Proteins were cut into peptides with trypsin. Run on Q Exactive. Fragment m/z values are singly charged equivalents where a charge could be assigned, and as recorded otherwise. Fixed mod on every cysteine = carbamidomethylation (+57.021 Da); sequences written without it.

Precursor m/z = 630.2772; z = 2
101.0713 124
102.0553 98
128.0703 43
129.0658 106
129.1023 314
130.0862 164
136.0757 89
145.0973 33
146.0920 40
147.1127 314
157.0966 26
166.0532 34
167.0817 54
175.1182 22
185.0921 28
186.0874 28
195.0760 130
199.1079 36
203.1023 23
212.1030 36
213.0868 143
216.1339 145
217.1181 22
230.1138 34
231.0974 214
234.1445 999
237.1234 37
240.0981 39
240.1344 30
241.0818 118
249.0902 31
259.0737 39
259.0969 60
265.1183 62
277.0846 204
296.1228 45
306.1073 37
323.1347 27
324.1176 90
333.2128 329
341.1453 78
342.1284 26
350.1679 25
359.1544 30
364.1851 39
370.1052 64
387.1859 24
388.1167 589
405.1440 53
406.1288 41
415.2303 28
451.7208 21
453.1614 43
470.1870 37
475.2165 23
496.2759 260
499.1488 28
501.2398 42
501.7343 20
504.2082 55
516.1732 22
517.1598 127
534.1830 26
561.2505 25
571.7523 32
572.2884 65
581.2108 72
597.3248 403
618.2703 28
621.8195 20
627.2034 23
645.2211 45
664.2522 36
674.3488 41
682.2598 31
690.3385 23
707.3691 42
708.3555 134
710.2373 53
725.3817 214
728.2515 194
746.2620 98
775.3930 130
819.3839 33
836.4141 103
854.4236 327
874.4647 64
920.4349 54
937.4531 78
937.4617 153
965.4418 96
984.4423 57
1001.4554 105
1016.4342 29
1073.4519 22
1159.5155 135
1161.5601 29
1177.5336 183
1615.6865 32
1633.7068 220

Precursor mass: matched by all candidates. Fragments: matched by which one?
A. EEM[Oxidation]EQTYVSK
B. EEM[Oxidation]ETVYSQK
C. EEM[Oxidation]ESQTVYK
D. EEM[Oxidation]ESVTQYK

(A)
Matched b and y ions per candidate: 9 for A, 7 for B, 7 for C and 7 for D.

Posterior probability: 0.99
Explained peaks: 101.0713 [immonium Q] | 102.0553 [a1] | 129.1023 [y1-18] | 130.0862 [y1-17] | 136.0757 [immonium Y] | 147.1127 [y1] | 212.1030 [int. QT-18] | 216.1339 [y2-18] | 217.1181 [y2-17] | 230.1138 [int. QT] | 231.0974 [a2] | 234.1445 [y2] | 237.1234 [int. TY-28] | 241.0818 [b2-18] | 249.0902 [int. EM[Oxidation]-28] | 259.0737 [int. EM[Oxidation]-18] | 265.1183 [int. TY] | 277.0846 [int. EM[Oxidation]] | 333.2128 [y3] | 341.1453 [int. EQT-18] | 342.1284 [b3-64] | 350.1679 [int. YVS] | 359.1544 [int. EQT] | 364.1851 [int. TYV] | 388.1167 [b3-18] | 405.1440 [int. M[Oxidation]EQ] | 406.1288 [b3] | 496.2759 [y4] | 517.1598 [b4-18] | 534.1830 [int. EM[Oxidation]EQ] | 597.3248 [y5] | 645.2211 [b5-18] | 707.3691 [y6-18] | 708.3555 [y6-17] | 725.3817 [y6] | 746.2620 [b6-18] | 836.4141 [y7-18] | 854.4236 [y7] | 937.4617 [y8-64] | 984.4423 [y8-17] | 1001.4554 [y8]